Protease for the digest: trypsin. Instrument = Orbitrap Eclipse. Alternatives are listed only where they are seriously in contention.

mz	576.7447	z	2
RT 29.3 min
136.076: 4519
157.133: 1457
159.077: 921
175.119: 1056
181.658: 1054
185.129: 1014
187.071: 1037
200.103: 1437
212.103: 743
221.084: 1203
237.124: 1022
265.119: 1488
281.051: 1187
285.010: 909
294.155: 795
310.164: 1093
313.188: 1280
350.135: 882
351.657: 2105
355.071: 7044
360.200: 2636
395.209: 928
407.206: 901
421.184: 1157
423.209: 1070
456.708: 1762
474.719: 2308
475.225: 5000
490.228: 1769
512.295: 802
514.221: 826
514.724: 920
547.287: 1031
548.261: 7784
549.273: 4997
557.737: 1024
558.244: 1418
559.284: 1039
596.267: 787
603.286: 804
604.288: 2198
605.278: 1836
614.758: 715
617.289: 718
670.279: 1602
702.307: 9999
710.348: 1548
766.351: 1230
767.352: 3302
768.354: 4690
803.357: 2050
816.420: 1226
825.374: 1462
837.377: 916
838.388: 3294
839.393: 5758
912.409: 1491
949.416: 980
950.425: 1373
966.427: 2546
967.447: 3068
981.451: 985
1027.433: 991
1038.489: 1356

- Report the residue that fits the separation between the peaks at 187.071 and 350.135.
  The separation is 163.064, consistent with tyrosine (Y) at residue mass 163.063.

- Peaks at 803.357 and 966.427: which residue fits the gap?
  The interval measures 163.070 and matches tyrosine (Y), residue mass 163.063.

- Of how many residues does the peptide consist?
  10 residues in total.

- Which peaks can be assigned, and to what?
  175.119	y1
490.228	y4
702.307	y6
351.657	y6++
803.357	y7
966.427	y8
187.071	b2
350.135	b3
159.077	a2
136.076	imm Y

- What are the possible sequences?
  GEYTPDGEER
Confidence: very high, 99%
Probable co-eluting peptide: LAQAYQDGGAR, charge 2, m/z 575.29; its peaks: b2 185.129, b3 313.188, y4 360.200, y5 475.225, b5 547.287, y6 603.286, y7 766.351